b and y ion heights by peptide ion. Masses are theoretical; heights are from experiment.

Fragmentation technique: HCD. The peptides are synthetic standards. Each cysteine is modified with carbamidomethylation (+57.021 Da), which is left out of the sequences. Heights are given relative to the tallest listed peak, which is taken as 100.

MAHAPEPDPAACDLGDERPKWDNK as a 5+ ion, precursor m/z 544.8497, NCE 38
[1244.602, 10] (y10)
[1072.553, 8] (y8)
[1017.446, 5] (b10)
[943.511, 5] (y7)
[936.439, 5] (y16 2+)
[887.912, 15] (y15 2+)
[852.394, 18] (y14 2+)
[849.356, 29] (b8)
[816.875, 15] (y13 2+)
[787.410, 12] (y6)
[736.860, 15] (y12 2+)
[679.347, 28] (y11 2+)
[637.276, 67] (b6)
[624.628, 11] (y16 3+)
[622.805, 54] (y10 2+)
[594.294, 9] (y9 2+)
[562.262, 13] (y4)
[536.780, 50] (y8 2+)
[509.227, 17] (b10 2+)
[508.234, 12] (b5)
[473.708, 17] (b9 2+)
[472.259, 7] (y7 2+)
[453.233, 6] (y11 3+)
[425.182, 18] (b8 2+)
[411.181, 100] (b4)
[376.183, 16] (y3)
[367.668, 10] (b7 2+)
[358.189, 3] (y8 3+)
[340.144, 99] (b3)
[319.142, 6] (b6 2+)
[261.156, 71] (y2)
[254.620, 5] (b5 2+)
[206.094, 3] (b4 2+)
[147.113, 25] (y1)

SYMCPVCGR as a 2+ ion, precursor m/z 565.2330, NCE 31
[879.363, 37] (y7)
[748.323, 45] (y6)
[588.292, 100] (y5)
[491.239, 2] (y4)
[392.171, 3] (y3)
[382.143, 11] (b3)
[374.665, 12] (y6 2+)
[294.650, 7] (y5 2+)
[251.103, 38] (b2)
[175.119, 6] (y1)

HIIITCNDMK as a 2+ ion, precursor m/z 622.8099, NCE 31
[994.470, 25] (y8)
[967.467, 7] (b8)
[881.386, 17] (y7)
[768.302, 17] (y6)
[667.254, 7] (y5)
[477.318, 12] (b4)
[364.234, 26] (b3)
[278.153, 25] (y2)
[251.150, 100] (b2)
[147.113, 28] (y1)

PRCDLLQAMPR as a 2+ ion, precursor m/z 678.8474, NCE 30
[1103.534, 89] (y9)
[1085.523, 86] (b9)
[954.483, 45] (b8)
[943.503, 16] (y8)
[828.476, 99] (y7)
[755.387, 12] (b6)
[715.392, 35] (y6)
[630.321, 14] (y10 2+)
[529.219, 100] (b4)
[477.745, 17] (b8 2+)
[474.249, 13] (y4)
[403.212, 12] (y3)
[272.172, 46] (y2)
[254.161, 59] (b2)
[175.119, 49] (y1)

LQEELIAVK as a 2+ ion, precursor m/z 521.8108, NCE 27
[929.530, 11] (y8)
[896.509, 1] (b8)
[801.472, 100] (y7)
[797.440, 1] (b7)
[726.403, 1] (b6)
[672.429, 15] (y6)
[613.319, 2] (b5)
[543.386, 8] (y5)
[500.235, 3] (b4)
[465.269, 16] (y8 2+)
[430.302, 9] (y4)
[401.239, 1] (y7 2+)
[371.193, 6] (b3)
[336.718, 1] (y6 2+)
[317.218, 20] (y3)
[246.181, 6] (y2)
[242.150, 63] (b2)
[147.113, 10] (y1)

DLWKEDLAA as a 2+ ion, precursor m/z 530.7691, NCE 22
[971.483, 27] (b8)
[900.446, 100] (b7)
[832.420, 62] (y7)
[787.362, 21] (b6)
[672.335, 10] (b5)
[646.341, 18] (y6)
[543.293, 1] (b4)
[518.246, 1] (y5)
[486.245, 40] (b8 2+)
[473.256, 2] (y8 2+)
[450.727, 20] (b7 2+)
[416.714, 8] (y7 2+)
[415.198, 6] (b3)
[394.185, 2] (b6 2+)
[389.203, 1] (y4)
[274.176, 1] (y3)
[229.118, 27] (b2)
[161.092, 36] (y2)

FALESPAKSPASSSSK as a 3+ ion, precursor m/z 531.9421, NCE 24
[931.488, 1] (b9)
[878.458, 1] (y9)
[844.456, 1] (b8)
[750.363, 5] (y8)
[723.875, 38] (y15 2+)
[716.361, 2] (b7)
[688.357, 100] (y14 2+)
[663.331, 8] (y7)
[645.324, 1] (b6)
[631.815, 24] (y13 2+)
[567.293, 26] (y12 2+)
[566.278, 2] (y6)
[548.271, 1] (b5)
[523.777, 16] (y11 2+)
[495.241, 3] (y5)
[466.248, 2] (b9 2+)
[461.239, 3] (b4)
[439.733, 1] (y9 2+)
[408.209, 1] (y4)
[375.685, 2] (y8 2+)
[332.197, 3] (b3)
[332.169, 5] (y7 2+)
[234.145, 1] (y2)
[219.113, 30] (b2)
[147.113, 2] (y1)

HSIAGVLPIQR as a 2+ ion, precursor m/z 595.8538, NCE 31
[1053.641, 97] (y10)
[966.609, 100] (y9)
[888.530, 4] (b9)
[853.525, 99] (y8)
[782.488, 68] (y7)
[725.467, 11] (y6)
[678.393, 9] (b7)
[626.398, 28] (y5)
[565.309, 11] (b6)
[513.314, 30] (y4)
[466.241, 3] (b5)
[409.219, 16] (b4)
[338.182, 28] (b3)
[225.098, 100] (b2)
[175.119, 16] (y1)